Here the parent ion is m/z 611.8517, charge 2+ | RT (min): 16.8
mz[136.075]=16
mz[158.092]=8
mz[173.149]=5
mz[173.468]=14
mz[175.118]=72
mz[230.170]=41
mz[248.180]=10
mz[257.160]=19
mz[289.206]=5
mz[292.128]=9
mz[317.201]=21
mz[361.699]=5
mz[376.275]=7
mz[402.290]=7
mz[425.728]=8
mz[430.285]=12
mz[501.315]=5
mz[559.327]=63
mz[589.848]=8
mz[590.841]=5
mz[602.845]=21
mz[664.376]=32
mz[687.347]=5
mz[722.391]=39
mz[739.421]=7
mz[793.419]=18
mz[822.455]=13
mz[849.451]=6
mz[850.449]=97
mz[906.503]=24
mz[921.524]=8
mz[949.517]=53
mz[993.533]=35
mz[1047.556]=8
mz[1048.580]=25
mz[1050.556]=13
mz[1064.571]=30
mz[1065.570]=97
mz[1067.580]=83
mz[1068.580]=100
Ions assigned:
- y_1, 175.118
- y_4, 501.315
- y_5, 664.376
- y_6, 793.419
- y_7, 906.503
- b_1, 317.201
- b_2, 430.285
- b_3, 559.327
- b_4, 722.391
- b_5, 850.449
- b_6, 949.517
- b_7, 1048.580
- y_1-NH3, 158.092
- y_2-NH3, 257.160
- a_1, 289.206
- a_2, 402.290
- a_5, 822.455
- a_6, 921.524
- prec-H2O++, 602.845
- int(YQ), 292.128
- Imm-Y, 136.075
- cleaved tag, 230.170
Peptide matches:
1) [TMT6plex]-SIEYQVVR - 0.99
Modified residues: a TMT 6/10/11-plex tag on the N-terminus
Precursor error: -2.6 ppm
Intensity explained: 58%
Cleavages seen: 7 of 7
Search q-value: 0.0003
Protein: phenylalanine--tRNA ligase (CTHT_0024970, G0S5P2)
Protein positions: 437-444
Taxon: Chaetomium thermophilum

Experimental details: Origin (species): Thermochaetoides thermophila. Experimental condition: strain: CGMCC 3.17990; material: mycelium; medium: CCM medium; time: 3 days growth; temperature: 30, 50 and 55 °C mixed in one TMT set; fraction: 4. The proteins were cleaved with trypsin. Run on Q Exactive Plus, fragmented with HCD.